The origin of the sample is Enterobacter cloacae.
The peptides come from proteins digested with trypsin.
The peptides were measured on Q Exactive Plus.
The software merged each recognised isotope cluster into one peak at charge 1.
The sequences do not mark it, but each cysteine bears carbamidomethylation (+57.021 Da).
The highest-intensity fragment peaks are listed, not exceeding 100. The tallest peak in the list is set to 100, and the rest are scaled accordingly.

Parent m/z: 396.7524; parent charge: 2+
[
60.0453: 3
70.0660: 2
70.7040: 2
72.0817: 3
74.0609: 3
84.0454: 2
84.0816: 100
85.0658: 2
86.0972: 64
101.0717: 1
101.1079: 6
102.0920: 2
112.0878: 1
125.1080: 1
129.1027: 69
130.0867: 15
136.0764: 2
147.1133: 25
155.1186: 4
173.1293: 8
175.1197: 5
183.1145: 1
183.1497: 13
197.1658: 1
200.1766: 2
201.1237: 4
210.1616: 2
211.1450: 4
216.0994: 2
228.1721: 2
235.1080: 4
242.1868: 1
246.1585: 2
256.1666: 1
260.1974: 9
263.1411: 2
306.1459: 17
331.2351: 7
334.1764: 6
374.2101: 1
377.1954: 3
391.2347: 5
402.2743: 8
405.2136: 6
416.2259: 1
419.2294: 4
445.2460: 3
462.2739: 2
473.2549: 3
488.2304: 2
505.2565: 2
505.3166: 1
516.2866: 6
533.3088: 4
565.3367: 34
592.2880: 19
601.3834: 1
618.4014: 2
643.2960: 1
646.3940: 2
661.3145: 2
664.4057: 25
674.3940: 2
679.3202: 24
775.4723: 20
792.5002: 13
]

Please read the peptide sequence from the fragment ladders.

The precursor has m/z 396.7524 and charge 2+, which gives a neutral mass of 791.490 Da.

Series: y; read from: C-terminus; start: water plus a proton (19.018):
y1 147.1133: +128.0955 = K
y2 260.1974: +113.0841 = L/I
y3 331.2351: +71.0377 = A
y4 402.2743: +71.0392 = A
y5 565.3367: +163.0624 = Y
y6 664.4057: +99.0690 = V
How far from the last y ion to MH+? 128.09 = K

b series (read from the N-terminus; start 1.007, a proton):
b2 228.1721: +227.1648 = tentatively K + V, order unknown
b3 391.2347: +163.0626 = Y
b4 462.2739: +71.0392 = A
b5 533.3088: +71.0349 = A
b6 646.3940: +113.0852 = L/I
Last b ion to MH+ minus water: 128.09 = K

Result: KVYAALK, 791.491 Da (calculated). Telling L from I takes more than these masses.

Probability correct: 0.99
Fragment matches: 72.0817 [V immonium], 84.0816 [K-NH3 immonium], 86.0972 [L/I immonium], 101.1079 [a1], 129.1027 [y1-H2O], 130.0867 [y1-NH3], 136.0764 [Y immonium], 147.1133 [y1], 200.1766 [a2], 210.1616 [b2-H2O], 211.1450 [b2-NH3], 228.1721 [b2], 242.1868 [y2-H2O], 256.1666 [int AAL], 260.1974 [y2], 306.1459 [int YAA], 331.2351 [y3], 334.1764 [int VYA], 374.2101 [b3-NH3], 391.2347 [b3], 402.2743 [y4], 405.2136 [int VYAA], 419.2294 [int YAAL], 445.2460 [b4-NH3], 462.2739 [b4], 505.3166 [a5], 516.2866 [b5-NH3], 533.3088 [b5], 565.3367 [y5], 618.4014 [a6], 646.3940 [b6], 664.4057 [y6], 792.5002 [p]